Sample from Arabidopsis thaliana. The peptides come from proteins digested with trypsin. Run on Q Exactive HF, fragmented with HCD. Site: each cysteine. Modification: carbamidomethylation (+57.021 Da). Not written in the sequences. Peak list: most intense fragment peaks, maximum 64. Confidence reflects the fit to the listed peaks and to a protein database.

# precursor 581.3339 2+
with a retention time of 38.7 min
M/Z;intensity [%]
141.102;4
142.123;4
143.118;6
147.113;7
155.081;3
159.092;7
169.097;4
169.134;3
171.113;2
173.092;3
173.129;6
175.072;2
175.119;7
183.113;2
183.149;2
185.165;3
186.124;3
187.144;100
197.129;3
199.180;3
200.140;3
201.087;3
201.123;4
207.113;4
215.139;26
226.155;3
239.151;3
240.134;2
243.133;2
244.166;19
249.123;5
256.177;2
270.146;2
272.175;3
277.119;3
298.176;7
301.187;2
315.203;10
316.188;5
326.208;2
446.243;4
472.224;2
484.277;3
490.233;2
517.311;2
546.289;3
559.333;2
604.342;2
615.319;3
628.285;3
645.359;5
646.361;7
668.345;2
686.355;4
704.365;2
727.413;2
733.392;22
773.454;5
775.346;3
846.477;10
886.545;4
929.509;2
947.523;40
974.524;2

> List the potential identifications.
TITLSSLMAPK [confident, 99%]

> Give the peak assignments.
147.11 [y1]; 244.17 [y2]; 315.20 [y3]; 446.24 [y4]; 559.33 [y5]; 646.36 [y6]; 733.39 [y7]; 846.48 [y8]; 947.52 [y9]; 215.14 [b2]; 316.19 [b3]; 226.16 [y2-H2O]; 929.51 [y9-H2O]; 197.13 [b2-H2O]; 298.18 [b3-H2O]; 187.14 [a2]; 141.10 [AP-CO internal]; 169.10 [AP internal]; 173.13 [LS-CO internal]; 175.07 [SS internal]; 183.11 [LS-H2O internal]; 201.12 [LS internal]

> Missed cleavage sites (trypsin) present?
No, none.

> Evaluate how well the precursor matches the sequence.
The error is +4.9 ppm, given a calculated m/z of 581.3310.